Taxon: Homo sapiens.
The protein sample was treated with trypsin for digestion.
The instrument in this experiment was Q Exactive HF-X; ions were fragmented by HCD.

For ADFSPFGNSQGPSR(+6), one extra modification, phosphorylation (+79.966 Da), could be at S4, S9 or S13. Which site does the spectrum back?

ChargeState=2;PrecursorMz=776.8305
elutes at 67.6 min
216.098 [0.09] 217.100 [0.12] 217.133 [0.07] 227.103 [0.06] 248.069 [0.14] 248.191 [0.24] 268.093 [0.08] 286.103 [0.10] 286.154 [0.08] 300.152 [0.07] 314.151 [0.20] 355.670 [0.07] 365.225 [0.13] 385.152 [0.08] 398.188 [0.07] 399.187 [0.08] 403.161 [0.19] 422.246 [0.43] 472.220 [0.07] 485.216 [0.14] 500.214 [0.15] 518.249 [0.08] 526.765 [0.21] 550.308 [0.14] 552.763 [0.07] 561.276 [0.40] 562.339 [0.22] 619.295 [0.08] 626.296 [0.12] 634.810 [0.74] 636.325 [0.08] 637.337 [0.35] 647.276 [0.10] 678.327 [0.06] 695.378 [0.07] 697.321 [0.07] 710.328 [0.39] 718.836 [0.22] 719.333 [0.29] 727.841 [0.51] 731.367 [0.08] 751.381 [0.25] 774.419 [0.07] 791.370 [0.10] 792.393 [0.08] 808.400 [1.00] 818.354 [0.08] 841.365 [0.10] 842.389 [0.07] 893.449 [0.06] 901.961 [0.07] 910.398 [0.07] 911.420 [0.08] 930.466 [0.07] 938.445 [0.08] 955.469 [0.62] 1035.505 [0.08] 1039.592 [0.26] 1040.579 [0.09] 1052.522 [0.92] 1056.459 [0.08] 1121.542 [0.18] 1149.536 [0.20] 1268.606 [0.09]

Ion evidence (y8 at 808.400, y9 at 955.469 and y10 at 1052.522) fits S4, not S9. S4 fits y8 at 808.400, y9 at 955.469 and y10 at 1052.522; the alternative, S13, fails to. The modification sits at S4, so the peptide is ADFS(ph)PFGNSQGPSR(+6).

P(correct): 99%
Annotation: 216.098 int SQ; 365.225 y3; 403.161 b4-98; 422.246 y4; 500.214 b5-98; 518.249 y10-17^2; 526.765 y10^2; 550.308 y5; 561.276 y11-98^2; 634.810 y12-98^2; 637.337 y6; 727.841 parent-98^2; 751.381 y7; 791.370 y8-17; 808.400 y8; 818.354 b8-98; 938.445 y9-17; 955.469 y9; 1035.505 y10-17; 1052.522 y10; 1121.542 y11-98; 1268.606 y12-98